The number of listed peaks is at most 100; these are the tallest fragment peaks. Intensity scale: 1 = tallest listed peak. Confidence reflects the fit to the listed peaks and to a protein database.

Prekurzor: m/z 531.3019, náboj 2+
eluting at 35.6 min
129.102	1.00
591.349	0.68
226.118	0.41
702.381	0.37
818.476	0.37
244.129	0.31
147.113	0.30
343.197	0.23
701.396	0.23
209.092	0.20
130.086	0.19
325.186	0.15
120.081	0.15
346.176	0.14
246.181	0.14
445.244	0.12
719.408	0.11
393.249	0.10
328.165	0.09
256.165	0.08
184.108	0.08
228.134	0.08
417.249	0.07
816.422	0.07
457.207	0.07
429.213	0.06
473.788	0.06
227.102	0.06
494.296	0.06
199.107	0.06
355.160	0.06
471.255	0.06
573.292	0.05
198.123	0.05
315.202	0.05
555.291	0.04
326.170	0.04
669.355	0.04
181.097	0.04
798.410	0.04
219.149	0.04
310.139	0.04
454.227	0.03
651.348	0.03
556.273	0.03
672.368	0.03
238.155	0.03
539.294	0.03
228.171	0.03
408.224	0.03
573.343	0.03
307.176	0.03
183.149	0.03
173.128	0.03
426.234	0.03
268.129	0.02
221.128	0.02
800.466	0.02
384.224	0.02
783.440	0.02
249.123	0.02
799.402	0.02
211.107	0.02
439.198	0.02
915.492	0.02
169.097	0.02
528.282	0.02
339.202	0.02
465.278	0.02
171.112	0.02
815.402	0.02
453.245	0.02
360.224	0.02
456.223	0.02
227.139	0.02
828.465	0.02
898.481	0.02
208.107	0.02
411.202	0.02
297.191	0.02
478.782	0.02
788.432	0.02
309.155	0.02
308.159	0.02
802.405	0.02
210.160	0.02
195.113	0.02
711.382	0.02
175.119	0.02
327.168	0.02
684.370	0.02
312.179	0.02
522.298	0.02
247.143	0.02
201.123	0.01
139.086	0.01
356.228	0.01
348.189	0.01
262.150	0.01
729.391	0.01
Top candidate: DKVQPTFVK
Confidence: 99%
Modifications: none
Precursor error: -2.3 ppm
Share of listed intensity explained: 80%
Backbone bonds with an ion: 8 of 8
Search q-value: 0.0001
From protein: Cellulose synthase (AXG93_702s1210, A0A176W919)
Fragment ions:
imm. F 120.081
y1-H2O 129.102
y1-NH3 130.086
y1 147.113
internal-PT-CO 171.112
internal-PT-H2O 181.097
internal-PT 199.107
internal-FV-CO 219.149
internal-TF-CO 221.128
b2-H2O 226.118
b2-NH3 227.102
internal-VQ 228.134
y2-H2O 228.171
b2 244.129
y2 246.181
internal-FV 247.143
internal-TF 249.123
internal-QPT-H2O 309.155
a3 315.202
b3-H2O 325.186
b3-NH3 326.170
internal-QPT 327.168
internal-PTF-H2O 328.165
b3 343.197
internal-PTF 346.176
internal-TFV 348.189
internal-KVQ 356.228
y3 393.249
internal-VQPT 426.234
internal-PTFV 445.244
b4-H2O 453.245
b4-NH3 454.227
y8-NH3^2+ 465.278
b4 471.255
y8^2+ 473.788
y4 494.296
precursor-H2O^2+ 522.298
y5-H2O 573.343
y5 591.349
b6-H2O 651.348
b6 669.355
y6-H2O 701.396
y6-NH3 702.381
y6 719.408
a7 788.432
b7-H2O 798.410
b7-NH3 799.402
y7-H2O 800.466
b7 816.422
y7 818.476
b8 915.492

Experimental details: Sample origin: Marchantia polymorpha. Protease for the digest: trypsin. MS2 spectra: HCD, acquired on Orbitrap Exploris 480.